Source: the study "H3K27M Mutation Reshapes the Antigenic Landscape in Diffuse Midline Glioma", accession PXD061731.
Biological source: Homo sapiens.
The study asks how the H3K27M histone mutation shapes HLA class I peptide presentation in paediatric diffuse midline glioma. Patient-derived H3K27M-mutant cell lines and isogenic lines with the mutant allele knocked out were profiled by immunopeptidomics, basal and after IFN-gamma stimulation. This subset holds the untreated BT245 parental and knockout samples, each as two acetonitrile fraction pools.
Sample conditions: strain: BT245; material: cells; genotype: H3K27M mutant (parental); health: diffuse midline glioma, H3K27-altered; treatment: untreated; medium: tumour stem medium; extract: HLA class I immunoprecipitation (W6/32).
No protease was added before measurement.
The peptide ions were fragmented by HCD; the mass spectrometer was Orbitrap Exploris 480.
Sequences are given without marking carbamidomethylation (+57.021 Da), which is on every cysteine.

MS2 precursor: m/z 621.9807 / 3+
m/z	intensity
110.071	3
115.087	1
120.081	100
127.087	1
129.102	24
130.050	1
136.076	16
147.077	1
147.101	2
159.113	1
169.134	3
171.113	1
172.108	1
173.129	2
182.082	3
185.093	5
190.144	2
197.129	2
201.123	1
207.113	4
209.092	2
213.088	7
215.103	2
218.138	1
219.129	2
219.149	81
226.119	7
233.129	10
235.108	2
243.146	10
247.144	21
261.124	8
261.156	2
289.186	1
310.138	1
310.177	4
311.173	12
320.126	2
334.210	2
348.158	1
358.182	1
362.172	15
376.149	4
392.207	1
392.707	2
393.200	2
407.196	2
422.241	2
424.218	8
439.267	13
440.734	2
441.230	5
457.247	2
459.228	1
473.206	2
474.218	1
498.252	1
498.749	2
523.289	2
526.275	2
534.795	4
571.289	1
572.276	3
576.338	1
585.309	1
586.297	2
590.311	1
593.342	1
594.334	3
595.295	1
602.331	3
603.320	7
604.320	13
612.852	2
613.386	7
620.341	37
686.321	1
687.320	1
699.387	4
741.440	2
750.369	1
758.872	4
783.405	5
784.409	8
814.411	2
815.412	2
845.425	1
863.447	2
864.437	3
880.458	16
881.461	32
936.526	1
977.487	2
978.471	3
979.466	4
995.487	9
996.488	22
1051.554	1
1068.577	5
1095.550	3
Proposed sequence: FSLGFDEPTEQPVRKN [90%]
Chemical formula: C83H126N22O27
Theoretical neutral mass: 1862.9163 Da
Precursor error: +2.1 ppm
Matched intensity: 23%
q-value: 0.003
Taxon: Homo sapiens
Measured neutral mass: 1862.920 Da
Residues whose order the peaks leave open: F1-S2, G4-E7, P8-E10, P12-R14, K15-N16
Labelled peaks: immonium F 120.08, a2 207.11, b2 235.11, y2-H2O 243.15, y2 261.16, int(GFD) 320.13, y9-NH3 2+ 526.28, y9 2+ 534.80, y10-H2O 2+ 590.31, y5 613.39, y6 741.44, y13-NH3 2+ 750.37, y13 2+ 758.87, y14 2+ 815.41, y9-NH3 1051.55, y9 1068.58
Likely interfering peptide: FVDPYPVNKY, 2+, precursor 621.31. Ions: y1 182.08, b2 247.14, y2 310.18, b3 362.17, y3 424.22, y4 523.29, y5 620.34, y6 783.41, y7 880.46, y8 995.49